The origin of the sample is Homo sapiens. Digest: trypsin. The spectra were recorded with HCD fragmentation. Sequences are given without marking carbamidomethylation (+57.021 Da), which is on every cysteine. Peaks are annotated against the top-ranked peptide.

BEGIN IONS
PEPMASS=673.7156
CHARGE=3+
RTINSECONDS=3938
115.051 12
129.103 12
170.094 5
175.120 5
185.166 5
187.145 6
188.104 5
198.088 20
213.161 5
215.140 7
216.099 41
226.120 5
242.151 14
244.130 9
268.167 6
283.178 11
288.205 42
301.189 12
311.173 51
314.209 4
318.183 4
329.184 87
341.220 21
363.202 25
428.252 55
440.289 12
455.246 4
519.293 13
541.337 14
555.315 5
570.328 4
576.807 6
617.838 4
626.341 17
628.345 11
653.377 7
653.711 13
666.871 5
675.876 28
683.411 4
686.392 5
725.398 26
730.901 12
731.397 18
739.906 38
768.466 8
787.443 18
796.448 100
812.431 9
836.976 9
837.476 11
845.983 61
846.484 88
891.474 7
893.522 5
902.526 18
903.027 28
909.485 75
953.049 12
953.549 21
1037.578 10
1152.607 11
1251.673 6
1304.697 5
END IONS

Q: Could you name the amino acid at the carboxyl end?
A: Arginine (R).

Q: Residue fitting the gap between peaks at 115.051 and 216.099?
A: Spacing 101.048 -> threonine (T), residue mass 101.048.

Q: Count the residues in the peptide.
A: Residues: 18.

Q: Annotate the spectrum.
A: 175.120 = y1 | 288.205 = y2 | 628.345 = y5 | 725.398 = y6 | 363.202 = y6²⁺ | 812.431 = y7 | 909.485 = y8 | 455.246 = y8²⁺ | 1037.578 = y9 | 519.293 = y9²⁺ | 1152.607 = y10 | 576.807 = y10²⁺ | 1251.673 = y11 | 626.341 = y11²⁺ | 675.876 = y12²⁺ | 739.906 = y13²⁺ | 796.448 = y14²⁺ | 845.983 = y15²⁺ | 902.526 = y16²⁺ | 953.049 = y17²⁺ | 115.051 = b1 | 216.099 = b2 | 329.184 = b3 | 428.252 = b4 | 541.337 = b5 | 768.466 = b7 | 891.474 = y8-H2O | 666.871 = y12-H2O²⁺ | 730.901 = y13-H2O²⁺ | 731.397 = y13-NH3²⁺ | 787.443 = y14-H2O²⁺ | 836.976 = y15-H2O²⁺ | 837.476 = y15-NH3²⁺ | 893.522 = y16-H2O²⁺ | 198.088 = b2-H2O | 311.173 = b3-H2O | 188.104 = a2 | 301.189 = a3 | 185.166 = int(LV-CO) | 187.145 = int(TL-CO) | 213.161 = int(LV) | 215.140 = int(TL) | 226.120 = int(PQ) | 242.151 = int(LQ) | 244.130 = int(DK) | 314.209 = int(TLV) | 341.220 = int(VLQ) | 440.289 = int(VLQV) | 846.484 = y15²⁺ 13C | 903.027 = y16²⁺ 13C | 953.549 = y17²⁺ 13C

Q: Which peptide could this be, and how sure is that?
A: (carb)-ATLVLQVVDKPSPPQDLR
Chance of being right: 0.99

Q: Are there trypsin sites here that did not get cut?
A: No.

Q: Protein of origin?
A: Myosin-binding protein C, cardiac-type (MYBPC3, Q14896), residues 1056 to 1073.

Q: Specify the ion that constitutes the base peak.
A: You are looking at y14²⁺ at m/z 796.448, which corresponds to the last 14 residues (LQVVDKPSPPQDLR), charge 2+.

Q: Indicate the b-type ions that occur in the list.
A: b1, b2, b3, b4, b5 and b7.